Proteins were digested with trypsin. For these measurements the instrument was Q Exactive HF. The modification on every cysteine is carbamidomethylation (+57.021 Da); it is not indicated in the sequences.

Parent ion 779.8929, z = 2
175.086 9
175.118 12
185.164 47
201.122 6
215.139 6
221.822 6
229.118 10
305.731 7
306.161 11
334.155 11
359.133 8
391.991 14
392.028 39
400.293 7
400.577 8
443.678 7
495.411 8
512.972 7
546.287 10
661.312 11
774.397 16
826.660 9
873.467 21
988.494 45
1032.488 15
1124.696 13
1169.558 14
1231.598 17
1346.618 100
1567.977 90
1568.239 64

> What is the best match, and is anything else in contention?
VIDGWDVLDELER (prob. 0.99)

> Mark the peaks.
175.12 (y1); 185.16 (a2); 201.12 (internal ID-CO); 229.12 (internal ID); 359.13 (internal DGW); 546.29 (y4); 661.31 (y5); 774.40 (y6); 873.47 (y7); 988.49 (y8); 1231.60 (y10); 1346.62 (y11)

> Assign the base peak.
m/z 1346.618 is due to y11, that is, the last 11 residues (DGWDVLDELER), charge 1+.

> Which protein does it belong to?
Peptidyl-prolyl cis-trans isomerase (G4VJM1), residues 103 to 115.

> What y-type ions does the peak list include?
y1, y4, y5, y6, y7, y8, y10 and y11.

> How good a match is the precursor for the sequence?
Using the theoretical m/z of 779.8910, one obtains an error of +2.4 ppm.